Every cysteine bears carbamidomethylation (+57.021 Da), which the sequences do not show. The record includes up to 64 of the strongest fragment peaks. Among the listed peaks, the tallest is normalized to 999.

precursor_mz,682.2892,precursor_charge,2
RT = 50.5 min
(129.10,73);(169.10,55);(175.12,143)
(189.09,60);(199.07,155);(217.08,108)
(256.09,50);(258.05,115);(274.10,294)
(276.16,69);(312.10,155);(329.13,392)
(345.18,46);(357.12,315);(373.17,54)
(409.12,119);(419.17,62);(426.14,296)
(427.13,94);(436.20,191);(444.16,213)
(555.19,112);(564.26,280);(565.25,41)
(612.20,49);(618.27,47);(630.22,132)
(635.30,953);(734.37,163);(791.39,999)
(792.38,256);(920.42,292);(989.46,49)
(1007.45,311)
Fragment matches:
mz,ion
175.12,y1
276.16,y2
436.20,y3
564.26,y4
635.30,y5
734.37,y6
791.39,y7
920.42,y8
1007.45,y9
258.05,b2
357.12,b3
444.16,b4
630.22,b6
419.17,y3-NH3
618.27,y5-NH3
989.46,y9-H2O
426.14,b4-H2O
427.13,b4-NH3
555.19,b5-H2O
612.20,b6-H2O
329.13,a3
189.09,int. SE-CO
199.07,int. SE-H2O
217.08,int. SE
274.10,int. SEG
373.17,int. VSEG
Likeliest peptide: CN[-17.0265]VSEGVAQCTR
Confidence in the match: moderate
Competing matches: none found

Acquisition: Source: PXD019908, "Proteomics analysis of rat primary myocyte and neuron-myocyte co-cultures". Source species: Rattus norvegicus. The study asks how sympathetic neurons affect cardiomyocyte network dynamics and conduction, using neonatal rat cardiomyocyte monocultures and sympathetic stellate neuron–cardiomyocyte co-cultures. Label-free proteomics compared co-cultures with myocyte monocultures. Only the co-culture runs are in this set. Cell lysates run briefly into SDS-PAGE, in-gel reduction, alkylation and trypsin digestion; nanoLC on 50 cm C18 column with 2 h gradient, Q Exactive label-free DDA. Enzyme used for proteolysis: trypsin. The data come from Q Exactive.